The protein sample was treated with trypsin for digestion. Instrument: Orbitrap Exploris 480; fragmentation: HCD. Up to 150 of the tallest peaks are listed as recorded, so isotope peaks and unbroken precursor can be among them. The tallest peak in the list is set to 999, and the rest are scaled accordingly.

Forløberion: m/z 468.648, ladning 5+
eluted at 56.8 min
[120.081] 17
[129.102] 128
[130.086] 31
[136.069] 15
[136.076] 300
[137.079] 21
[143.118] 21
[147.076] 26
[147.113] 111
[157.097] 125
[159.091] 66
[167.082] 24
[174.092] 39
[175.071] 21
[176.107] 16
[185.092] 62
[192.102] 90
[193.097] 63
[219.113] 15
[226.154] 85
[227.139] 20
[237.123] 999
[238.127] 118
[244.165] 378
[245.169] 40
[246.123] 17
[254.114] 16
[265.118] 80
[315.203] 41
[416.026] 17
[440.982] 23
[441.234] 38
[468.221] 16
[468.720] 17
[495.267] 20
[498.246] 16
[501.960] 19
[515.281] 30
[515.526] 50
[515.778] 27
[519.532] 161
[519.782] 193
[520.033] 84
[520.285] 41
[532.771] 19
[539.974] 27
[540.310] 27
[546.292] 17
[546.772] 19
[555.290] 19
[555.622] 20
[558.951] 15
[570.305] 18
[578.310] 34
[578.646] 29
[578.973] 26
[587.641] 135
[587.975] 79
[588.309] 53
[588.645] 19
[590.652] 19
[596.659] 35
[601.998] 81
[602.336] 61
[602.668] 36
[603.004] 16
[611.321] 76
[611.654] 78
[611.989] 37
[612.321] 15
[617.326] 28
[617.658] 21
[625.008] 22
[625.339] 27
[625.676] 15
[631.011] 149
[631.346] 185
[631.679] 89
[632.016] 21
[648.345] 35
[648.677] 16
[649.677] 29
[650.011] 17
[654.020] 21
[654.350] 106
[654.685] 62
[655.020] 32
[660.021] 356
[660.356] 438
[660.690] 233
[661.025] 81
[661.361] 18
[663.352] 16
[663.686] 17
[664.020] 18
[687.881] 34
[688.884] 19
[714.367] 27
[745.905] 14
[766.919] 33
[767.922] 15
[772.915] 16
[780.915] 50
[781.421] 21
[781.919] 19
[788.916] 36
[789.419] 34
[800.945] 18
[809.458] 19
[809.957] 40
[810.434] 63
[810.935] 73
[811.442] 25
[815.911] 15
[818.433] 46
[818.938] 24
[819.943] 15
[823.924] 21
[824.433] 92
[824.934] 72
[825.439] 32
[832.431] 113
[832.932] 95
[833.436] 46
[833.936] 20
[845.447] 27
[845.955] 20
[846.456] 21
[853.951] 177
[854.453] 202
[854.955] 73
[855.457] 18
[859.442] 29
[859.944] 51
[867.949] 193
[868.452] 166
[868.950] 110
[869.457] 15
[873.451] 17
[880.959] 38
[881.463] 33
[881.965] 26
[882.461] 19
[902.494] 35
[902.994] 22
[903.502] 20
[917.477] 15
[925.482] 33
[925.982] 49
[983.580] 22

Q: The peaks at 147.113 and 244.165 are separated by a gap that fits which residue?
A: The residue matching the gap of 97.052 is proline (P), residue mass 97.053.

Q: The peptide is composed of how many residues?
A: Residues: 19.

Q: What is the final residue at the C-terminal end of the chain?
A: The residue is lysine (K).

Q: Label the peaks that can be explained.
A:
mz,ion
147.113,y1
244.165,y2
315.203,y3
983.580,y8
501.960,y12(3+)
809.458,y13(2+)
539.974,y13(3+)
902.494,y14(2+)
601.998,y14(3+)
631.011,y15(3+)
660.021,y16(3+)
265.118,b2
129.102,y1-18
130.086,y1-17
226.154,y2-18
227.139,y2-17
800.945,y13-17(2+)
237.123,a2
147.076,int SS-28
157.097,int PS-28
167.082,int PS-18
175.071,int SS
185.092,int PS
136.076,immonium Y
159.091,immonium W
137.079,immonium Y iso1
238.127,a2 iso1
245.169,y2 iso1
540.310,y13(3+) iso1
602.336,y14(3+) iso1
602.668,y14(3+) iso2
603.004,y14(3+) iso3
631.346,y15(3+) iso1
631.679,y15(3+) iso2
632.016,y15(3+) iso3
660.356,y16(3+) iso1
660.690,y16(3+) iso2
661.025,y16(3+) iso3
902.994,y14(2+) iso1
903.502,y14(2+) iso2

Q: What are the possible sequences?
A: TYPSSWNLRNHYIRVHAPK
Confidence: confident

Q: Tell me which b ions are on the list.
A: b2.

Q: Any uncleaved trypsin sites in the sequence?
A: 2, on the C-terminal side of R9 and R14.